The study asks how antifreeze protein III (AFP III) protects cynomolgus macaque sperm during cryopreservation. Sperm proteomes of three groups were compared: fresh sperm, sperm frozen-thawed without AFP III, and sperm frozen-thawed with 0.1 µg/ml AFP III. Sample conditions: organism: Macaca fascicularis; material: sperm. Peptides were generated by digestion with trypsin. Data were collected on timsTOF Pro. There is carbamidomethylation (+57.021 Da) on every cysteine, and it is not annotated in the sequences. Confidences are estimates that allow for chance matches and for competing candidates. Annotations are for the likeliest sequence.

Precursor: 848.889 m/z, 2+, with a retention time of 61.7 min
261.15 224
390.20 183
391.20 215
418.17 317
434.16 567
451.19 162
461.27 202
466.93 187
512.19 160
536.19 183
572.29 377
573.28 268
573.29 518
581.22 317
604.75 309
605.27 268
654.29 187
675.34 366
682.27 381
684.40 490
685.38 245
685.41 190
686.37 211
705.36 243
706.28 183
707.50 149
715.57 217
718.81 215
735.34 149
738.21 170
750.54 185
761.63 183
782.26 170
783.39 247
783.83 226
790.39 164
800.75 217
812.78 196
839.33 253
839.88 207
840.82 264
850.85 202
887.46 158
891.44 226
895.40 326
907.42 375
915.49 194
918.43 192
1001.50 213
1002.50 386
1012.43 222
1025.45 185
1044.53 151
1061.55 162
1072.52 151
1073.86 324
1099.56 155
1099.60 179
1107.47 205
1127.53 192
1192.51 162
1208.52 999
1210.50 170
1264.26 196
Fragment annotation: 895.40 is y7+ | 1208.52 is y10+ | 604.75 is y10++ | 654.29 is y11++ | 718.81 is y12++ | 261.15 is b2+ | 390.20 is b3+ | 783.83 is y13-NH3++ | 839.88 is precursor-H2O++
Hits:
1) IFQ(+0.98)VPSEMTEDIMR	0.25
2) none of these	0.75
Measured neutral mass: 1695.763 Da